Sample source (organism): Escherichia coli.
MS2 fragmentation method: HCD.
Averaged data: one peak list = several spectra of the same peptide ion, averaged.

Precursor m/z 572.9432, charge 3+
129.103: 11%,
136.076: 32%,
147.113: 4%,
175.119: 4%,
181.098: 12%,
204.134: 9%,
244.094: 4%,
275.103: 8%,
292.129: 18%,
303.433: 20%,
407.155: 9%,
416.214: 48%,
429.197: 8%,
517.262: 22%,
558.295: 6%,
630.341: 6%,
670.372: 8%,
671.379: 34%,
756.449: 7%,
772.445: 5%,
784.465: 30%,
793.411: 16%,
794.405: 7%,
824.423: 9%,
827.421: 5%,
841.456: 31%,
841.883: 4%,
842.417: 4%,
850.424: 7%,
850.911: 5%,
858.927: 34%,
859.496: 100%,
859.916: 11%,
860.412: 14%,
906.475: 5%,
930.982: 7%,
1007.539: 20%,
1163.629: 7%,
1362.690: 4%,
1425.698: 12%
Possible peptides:
#1 YQDM[+15.9949]GVTIYLTPDGK [99%]
Modified residues: oxidation on M4
Calculated mass: 1715.8076 Da
Intensity explained: 40%
Bond coverage: 10 of 14
Species: Escherichia coli
Ion assignments:
y1-18 129.103
imm(Y) 136.076
y1 147.113
y2 204.134
b2-17 275.103
b2 292.129
b3 407.155
y4 416.214
y5 517.262
y6 630.341
y7 793.411
y7 iso1 794.405
b8-64 860.412
y9 1007.539
y11 1163.629
y13 1425.698